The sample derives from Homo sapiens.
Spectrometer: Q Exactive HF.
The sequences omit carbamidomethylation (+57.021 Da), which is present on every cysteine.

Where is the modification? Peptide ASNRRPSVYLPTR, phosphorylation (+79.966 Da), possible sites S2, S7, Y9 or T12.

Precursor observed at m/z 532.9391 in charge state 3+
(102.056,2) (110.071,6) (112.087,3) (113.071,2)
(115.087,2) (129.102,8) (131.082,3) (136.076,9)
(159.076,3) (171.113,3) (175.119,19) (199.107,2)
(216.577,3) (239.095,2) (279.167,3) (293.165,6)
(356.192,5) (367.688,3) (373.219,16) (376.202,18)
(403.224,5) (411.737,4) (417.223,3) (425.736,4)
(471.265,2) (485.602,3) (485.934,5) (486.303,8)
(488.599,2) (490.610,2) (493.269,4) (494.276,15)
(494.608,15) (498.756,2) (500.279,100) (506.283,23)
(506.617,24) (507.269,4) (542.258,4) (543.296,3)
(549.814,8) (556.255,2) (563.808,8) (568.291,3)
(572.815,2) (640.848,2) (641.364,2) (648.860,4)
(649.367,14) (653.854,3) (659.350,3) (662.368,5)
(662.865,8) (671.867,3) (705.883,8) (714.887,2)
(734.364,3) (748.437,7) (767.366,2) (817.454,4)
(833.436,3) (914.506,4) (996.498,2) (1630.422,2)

y5 at 649.367 and y6 at 748.437 can be explained by S7 but not by Y9. b2 at 159.076 and b5++ at 293.165 will fit S7 but will not fit S2. With the modification on S7 there is a fit to y3 at 373.219, y4 at 486.303 and y5 at 649.367; with it on T12 there is not. Modified at S7: ASNRRPS[Phospho]VYLPTR.

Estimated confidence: firm, 99%
Peaks accounted for: y1 = 175.119, y3 = 373.219, y4 = 486.303, y5 = 649.367, y6 = 748.437, b2 = 159.076, b5++ = 293.165, b9++ = 556.255, y3-NH3 = 356.192, y7-H3PO4 = 817.454, y8-H3PO4 = 914.506, b5-NH3 = 568.291, b7-H3PO4++ = 376.202, b8-H3PO4++ = 425.736, b9-H3PO4++ = 507.269, b10-H3PO4++ = 563.808, a2 = 131.082, precursor-H3PO4+++ = 500.279, PT-CO internal = 171.113, PT internal = 199.107, imm(R-NH3) = 112.087, imm(Y) = 136.076